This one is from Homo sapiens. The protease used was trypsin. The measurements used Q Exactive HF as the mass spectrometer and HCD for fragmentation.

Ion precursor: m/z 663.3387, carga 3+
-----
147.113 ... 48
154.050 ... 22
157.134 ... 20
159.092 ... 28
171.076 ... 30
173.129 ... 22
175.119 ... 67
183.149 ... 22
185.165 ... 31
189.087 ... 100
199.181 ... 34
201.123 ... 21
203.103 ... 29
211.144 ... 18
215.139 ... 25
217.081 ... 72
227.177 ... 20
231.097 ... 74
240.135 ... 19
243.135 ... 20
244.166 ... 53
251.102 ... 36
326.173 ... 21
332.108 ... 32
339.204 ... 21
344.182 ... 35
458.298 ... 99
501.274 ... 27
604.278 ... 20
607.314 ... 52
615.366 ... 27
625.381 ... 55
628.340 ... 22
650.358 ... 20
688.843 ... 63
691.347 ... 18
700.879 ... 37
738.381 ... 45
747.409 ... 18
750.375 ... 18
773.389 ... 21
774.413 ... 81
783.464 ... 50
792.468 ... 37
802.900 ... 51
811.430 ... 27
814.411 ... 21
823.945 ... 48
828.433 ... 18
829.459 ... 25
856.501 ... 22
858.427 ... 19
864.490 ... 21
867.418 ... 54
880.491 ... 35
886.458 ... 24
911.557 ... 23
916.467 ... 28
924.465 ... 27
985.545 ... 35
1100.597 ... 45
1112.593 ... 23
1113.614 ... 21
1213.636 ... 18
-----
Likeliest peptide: SEDYEDPLQKPLDPTIK (very high)
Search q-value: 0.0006; Precursor neutral mass: 1986.994 Da; Order taken from the database: S1-E2, E5-D6, P7-Q9, P11-D13, P14-I16
Peak assignments: y1 (147.113) | a2 (189.087) | b2 (217.081) | internal DPL (326.173) | b3 (332.108) | internal PLQ (339.204) | y4 (458.298) | y11(2+) (625.381) | y13(2+) (747.409) | y7 (783.464) | y15(2+) (886.458) | y8 (911.557)